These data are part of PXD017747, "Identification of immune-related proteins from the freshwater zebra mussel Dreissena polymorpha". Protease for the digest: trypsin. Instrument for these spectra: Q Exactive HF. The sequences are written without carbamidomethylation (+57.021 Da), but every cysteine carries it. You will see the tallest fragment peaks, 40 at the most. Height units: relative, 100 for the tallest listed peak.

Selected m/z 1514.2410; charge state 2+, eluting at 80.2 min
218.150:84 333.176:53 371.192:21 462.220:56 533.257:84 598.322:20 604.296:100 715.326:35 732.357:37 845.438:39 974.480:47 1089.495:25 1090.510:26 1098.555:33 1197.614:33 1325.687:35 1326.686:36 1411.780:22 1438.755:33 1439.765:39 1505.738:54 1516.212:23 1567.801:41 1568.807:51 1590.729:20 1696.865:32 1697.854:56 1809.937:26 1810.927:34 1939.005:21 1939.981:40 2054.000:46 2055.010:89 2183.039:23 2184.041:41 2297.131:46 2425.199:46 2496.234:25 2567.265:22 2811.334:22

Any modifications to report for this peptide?
No, none to report.

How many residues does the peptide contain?
A total of 27 residues.

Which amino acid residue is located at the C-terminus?
Lysine, K.

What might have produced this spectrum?
GLAEQVESQRVQIEELEDELQAAEDAK
Certainty: confident, 99%
Alternative assignments: -

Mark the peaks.
mz,ion
218.150,y2
333.176,y3
462.220,y4
533.257,y5
604.296,y6
732.357,y7
845.438,y8
974.480,y9
1089.495,y10
371.192,b4
598.322,b6
1098.555,b10
1197.614,b11
1325.687,b12
1438.755,b13
1567.801,b14
1696.865,b15
1809.937,b16
1939.005,b17
2054.000,b18
2183.039,b19
715.326,y7-17
1505.738,parent-17^2
1326.686,b12 13C
1439.765,b13 13C
1568.807,b14 13C
1697.854,b15 13C
1810.927,b16 13C
2055.010,b18 13C
2184.041,b19 13C

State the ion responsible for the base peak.
The signal at m/z 604.296 corresponds to y6, namely the last 6 residues (AAEDAK), charge 1+.